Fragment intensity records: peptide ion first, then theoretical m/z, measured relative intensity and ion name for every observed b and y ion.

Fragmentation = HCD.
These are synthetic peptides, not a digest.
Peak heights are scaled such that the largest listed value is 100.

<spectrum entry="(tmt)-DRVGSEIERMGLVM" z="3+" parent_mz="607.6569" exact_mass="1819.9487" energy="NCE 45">
<masses>150.0583 249.1267 251.1528 300.6870 329.1977 345.1971 372.7137 437.2350 493.7770 501.2982 558.2983 636.3489 706.3738 730.3799 738.8867 786.9219 835.4164 873.4628 948.5005 986.5468 1077.5431 1115.5895 1221.5966 1320.6650</masses>
<heights>93 30 49 4 5 58 12 100 47 9 82 5 16 16 12 7 9 16 9 5 5 9 12 7</heights>
<ion>"y1" "y2" "b2++" "b3++" "b4++" "b1" "b5++" "b6++" "b7++" "b2" "b8++" "b9++" "y6" "b11++" "y13++" "b12++" "y7" "b6" "y8" "b7" "y9" "b8" "y11" "y12"</ion>
</spectrum>

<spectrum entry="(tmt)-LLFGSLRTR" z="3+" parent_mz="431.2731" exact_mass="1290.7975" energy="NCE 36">
<masses>175.1190 216.6375 273.1795 276.1666 316.6956 343.2543 345.2063 418.7405 432.2677 456.3383 475.2825 508.8264 545.3518 559.3502 603.4067 632.3839 660.4282 689.4053 747.4603 836.4737 860.5443 949.5578</masses>
<heights>33 1 6 18 4 75 5 14 32 100 33 8 9 8 14 2 22 12 14 11 3 7</heights>
<ion>"y1" "y3++" "y4++" "y2" "y5++" "b1" "y6++" "y7++" "y3" "b2" "y8++" "b7++" "y4" "b8++" "b3" "y5" "b4" "y6" "b5" "y7" "b6" "y8"</ion>
</spectrum>

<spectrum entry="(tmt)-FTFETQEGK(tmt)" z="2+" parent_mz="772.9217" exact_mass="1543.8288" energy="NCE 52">
<masses>376.2757 377.2386 433.2972 478.2863 562.3398 625.3547 690.3984 754.3973 791.4460 855.4450</masses>
<heights>12 100 25 46 6 11 1 10 2 2</heights>
<ion>"y1" "b1" "y2" "b2" "y3" "b3" "y4" "b4" "y5" "b5"</ion>
</spectrum>

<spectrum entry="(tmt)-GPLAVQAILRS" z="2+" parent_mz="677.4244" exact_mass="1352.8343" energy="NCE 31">
<masses>262.1510 287.1917 375.2350 384.2444 488.3191 497.3285 534.3322 559.3562 568.3656 624.9031 667.4340 687.4148 786.4832 795.4926 857.5203 866.5297 979.6138 1067.6571 1092.6979</masses>
<heights>7 48 7 2 5 14 5 7 29 100 23 13 15 16 12 31 21 30 6</heights>
<ion>"y2" "b1" "y3" "b2" "y4" "b3" "y10++" "y5" "b4" "b10++" "b5" "y6" "y7" "b6" "y8" "b7" "b8" "y10" "b9"</ion>
</spectrum>

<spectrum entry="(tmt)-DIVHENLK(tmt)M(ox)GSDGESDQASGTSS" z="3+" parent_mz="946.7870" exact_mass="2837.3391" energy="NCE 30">
<masses>106.0499 193.0819 294.1296 345.1971 347.7079 351.1510 412.2292 438.1831 458.2812 469.2507 509.2202 525.7927 557.3496 637.2787 694.4086 704.4216 777.9393 806.4501 823.4511 849.9661 907.4796 935.9903 937.4941 1000.5116 1044.0276 1050.5781 1101.5411 1165.5703 1201.0889 1273.1157</masses>
<heights>4 38 9 36 19 4 26 23 28 40 13 11 57 4 32 100 23 17 19 13 94 9 17 41 11 8 75 45 30 8</heights>
<ion>"y1" "y2" "y3" "b1" "b4++" "y4" "b5++" "y5" "b2" "b6++" "y6" "b7++" "b3" "y7" "b4" "b8++" "b9++" "b10++" "b5" "b11++" "b12++" "b13++" "b6" "b14++" "b15++" "b7" "b16++" "b17++" "b18++" "b20++"</ion>
</spectrum>

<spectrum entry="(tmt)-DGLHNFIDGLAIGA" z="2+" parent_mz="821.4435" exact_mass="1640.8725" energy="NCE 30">
<masses>260.1605 345.1971 513.7822 515.3027 571.2956 599.8063 652.3616 656.3484 691.8669 748.4089 766.4045 776.9197 913.4730 1026.5570 1141.5840 1198.6053 1311.6895 1382.7266</masses>
<heights>2 2 19 3 24 100 5 57 75 3 4 2 4 4 3 2 2 1</heights>
<ion>"y3" "b1" "b7++" "b3" "b8++" "b9++" "b4" "b10++" "b11++" "b12++" "b5" "b13++" "b6" "b7" "b8" "b9" "b10" "b11"</ion>
</spectrum>

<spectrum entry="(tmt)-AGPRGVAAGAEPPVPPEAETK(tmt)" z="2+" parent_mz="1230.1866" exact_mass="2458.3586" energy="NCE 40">
<masses>301.2073 358.2288 376.2757 477.3234 519.3063 583.8276 606.3660 611.3827 632.3540 677.4031 680.8804 730.4146 767.4725 806.4457 838.5096 903.4985 909.5468 966.5682 1000.5513 1037.6053 1099.6196 1166.6479 1196.6724 1263.7007 1293.7252 1360.7534 1459.8219 1782.9700</masses>
<heights>8 5 37 35 5 23 14 7 40 23 4 4 3 4 3 28 3 6 100 11 3 83 4 5 17 3 12 4</heights>
<ion>"b1" "b2" "y1" "y2" "b10++" "b11++" "y3" "b4" "b12++" "y4" "b13++" "b14++" "b6" "y5" "b7" "y6" "b8" "b9" "y7" "b10" "y8" "b11" "y9" "b12" "y10" "b13" "b14" "b17"</ion>
</spectrum>

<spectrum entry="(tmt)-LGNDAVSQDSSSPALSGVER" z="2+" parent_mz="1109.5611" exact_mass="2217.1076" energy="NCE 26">
<masses>175.1190 304.1616 343.2543 400.2757 460.2514 514.3187 547.2834 629.3456 660.3675 700.3827 799.4511 828.4574 886.4832 915.4894 1002.5214 1014.5417 1089.5535 1129.5687 1204.5804 1216.6007 1332.6390 1390.6648 1589.7766</masses>
<heights>18 4 14 5 8 9 11 100 6 12 41 25 10 10 5 9 89 79 8 5 5 10 21</heights>
<ion>"y1" "y2" "b1" "b2" "y4" "b3" "y5" "b4" "y6" "b5" "b6" "y8" "b7" "y9" "y10" "b8" "y11" "b9" "y12" "b10" "y13" "b12" "y16"</ion>
</spectrum>

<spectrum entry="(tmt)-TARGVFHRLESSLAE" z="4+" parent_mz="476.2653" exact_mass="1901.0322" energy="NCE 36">
<masses>148.0604 219.0975 279.6817 308.1924 385.5630 466.2719 495.2826 499.7903 524.2932 561.9879 577.8409 585.6669 785.9362 842.4782</masses>
<heights>95 24 8 2 3 18 11 3 100 80 2 35 23 7</heights>
<ion>"y1" "y2" "b3++" "b4++" "b8+++" "b10+++" "b11+++" "b7++" "b12+++" "b13+++" "b8++" "b14+++" "b12++" "b13++"</ion>
</spectrum>

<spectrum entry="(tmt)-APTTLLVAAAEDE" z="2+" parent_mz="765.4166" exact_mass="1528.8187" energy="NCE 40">
<masses>148.0604 263.0874 301.2073 392.1300 398.2601 499.3078 600.3555 713.4395 826.5236 925.5920 996.6291 1067.6663</masses>
<heights>10 14 21 1 2 6 42 100 68 12 5 2</heights>
<ion>"y1" "y2" "b1" "y3" "b2" "b3" "b4" "b5" "b6" "b7" "b8" "b9"</ion>
</spectrum>

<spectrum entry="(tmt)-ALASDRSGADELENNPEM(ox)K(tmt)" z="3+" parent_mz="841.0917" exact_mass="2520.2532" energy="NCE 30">
<masses>301.2073 375.2069 376.2757 414.2914 422.2479 432.2284 465.7639 485.3285 523.3112 529.7932 572.3605 587.3067 651.8280 687.3875 708.3701 749.4065 772.8914 829.9128 843.4886 863.4494 886.9343 917.9438 935.4606 977.4924 999.9819 1018.9733 1054.4918 1058.5792 1073.4996 1106.5349 1111.0338 1173.6061 1219.6190 1302.6487 1348.6616 1415.7328 1544.7754 1658.8184 1772.8612</masses>
<heights>11 19 13 8 6 3 1 7 11 4 2 100 21 25 10 30 29 21 1 6 63 18 3 10 15 3 4 1 4 5 6 9 4 2 16 2 4 2 5</heights>
<ion>"b1" "y4++" "y1" "b2" "b6++" "y5++" "b7++" "b3" "y2" "b9++" "b4" "b10++" "b11++" "b5" "b12++" "y4" "b13++" "b14++" "b6" "y5" "b15++" "y14++" "b16++" "y6" "b17++" "y16++" "y17++" "b9" "b18++" "y7" "y18++" "b10" "y8" "b11" "y9" "b12" "b13" "b14" "b15"</ion>
</spectrum>

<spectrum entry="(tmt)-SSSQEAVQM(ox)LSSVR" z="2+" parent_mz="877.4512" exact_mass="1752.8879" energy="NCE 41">
<masses>175.1190 274.1874 317.2022 361.2194 404.2343 448.2514 491.2663 561.3355 619.3249 748.3675 819.4046 836.4294 918.4730 935.4979 1046.5316</masses>
<heights>66 15 32 17 23 15 23 21 37 78 100 9 47 6 20</heights>
<ion>"y1" "y2" "b1" "y3" "b2" "y4" "b3" "y5" "b4" "b5" "b6" "y7" "b7" "y8" "b8"</ion>
</spectrum>

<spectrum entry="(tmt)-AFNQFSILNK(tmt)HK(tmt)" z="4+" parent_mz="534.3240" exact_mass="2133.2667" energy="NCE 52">
<masses>257.1710 301.2073 376.2757 435.7999 448.2757 492.8214 513.3347 549.3634 562.3187 605.9055 649.4214 690.3773 837.4457 924.4777</masses>
<heights>4 100 34 5 65 7 20 8 39 1 2 17 2 1</heights>
<ion>"y2++" "b1" "y1" "y3++" "b2" "y4++" "y2" "y5++" "b3" "y6++" "y7++" "b4" "b5" "b6"</ion>
</spectrum>